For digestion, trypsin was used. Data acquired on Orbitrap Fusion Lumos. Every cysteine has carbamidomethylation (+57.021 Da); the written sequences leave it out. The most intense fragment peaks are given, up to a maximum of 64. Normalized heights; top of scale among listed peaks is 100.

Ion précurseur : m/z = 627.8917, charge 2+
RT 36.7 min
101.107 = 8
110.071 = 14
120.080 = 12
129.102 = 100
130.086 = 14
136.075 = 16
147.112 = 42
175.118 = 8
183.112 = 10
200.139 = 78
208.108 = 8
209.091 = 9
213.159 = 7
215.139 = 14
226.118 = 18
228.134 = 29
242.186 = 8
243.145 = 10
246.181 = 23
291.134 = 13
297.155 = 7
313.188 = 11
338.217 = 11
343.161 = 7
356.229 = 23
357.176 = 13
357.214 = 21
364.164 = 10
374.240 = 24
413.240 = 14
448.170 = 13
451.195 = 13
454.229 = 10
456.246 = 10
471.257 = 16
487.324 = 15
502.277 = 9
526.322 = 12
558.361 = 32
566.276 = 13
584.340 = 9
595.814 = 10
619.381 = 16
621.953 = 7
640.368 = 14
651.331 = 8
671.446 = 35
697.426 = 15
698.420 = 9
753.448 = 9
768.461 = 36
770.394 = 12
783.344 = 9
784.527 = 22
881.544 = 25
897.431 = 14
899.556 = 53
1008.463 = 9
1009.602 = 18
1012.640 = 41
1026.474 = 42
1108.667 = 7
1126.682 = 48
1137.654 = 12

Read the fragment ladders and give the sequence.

Precursor m/z 627.8917, charge 2+, neutral mass 1253.769 Da.

The y ions, taken from the C-terminus, build up from water plus a proton (19.018):
y1 147.112: +128.094 = K
y2 246.181: +99.069 = V
y3 374.240: +128.059 = Q
y4 487.324: +113.084 = L/I
y5 558.361: +71.037 = A
y6 671.446: +113.085 = L/I
y7 784.527: +113.081 = L/I
y8 899.556: +115.029 = D
y9 1012.640: +113.084 = L/I
y10 1126.682: +114.042 = N
Going from the last y ion to the whole peptide (MH+): 128.09 = K

The b series goes from the N-terminus, and its starting value is a proton (1.007):
b2 243.145: +242.138 = possibly E + L/I, or K + N
b3 356.229: +113.084 = L/I
b4 471.257: +115.028 = D
b5 584.340: +113.083 = L/I
b6 697.426: +113.086 = L/I
b7 768.461: +71.035 = A
b8 881.544: +113.083 = L/I
b9 1009.602: +128.058 = Q
b10 1108.667: +99.065 = V
Step from the last b ion to MH+ less water: 128.10 = K

Match: KNIDLIAIQVK, calculated mass 1253.771 Da. The mass differences alone cannot distinguish L from I.

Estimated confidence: 99%
Peak annotations:
101.11: a1
129.10: y1-H2O
130.09: y1-NH3
147.11: y1
200.14: int(NI-CO)
226.12: b2-NH3
228.13: int(NI)
243.15: b2
246.18: y2
313.19: int(AIQ)
338.22: b3-H2O
343.16: int(NID)
356.23: b3
357.21: y3-NH3
374.24: y3
413.24: int(DLIA)
454.23: b4-NH3
456.25: int(NIDL)
471.26: b4
487.32: y4
558.36: y5
584.34: b5
619.38: precursor-NH3^2
671.45: y6
697.43: b6
768.46: b7
784.53: y7
881.54: b8
899.56: y8
1009.60: b9
1012.64: y9
1108.67: b10
1126.68: y10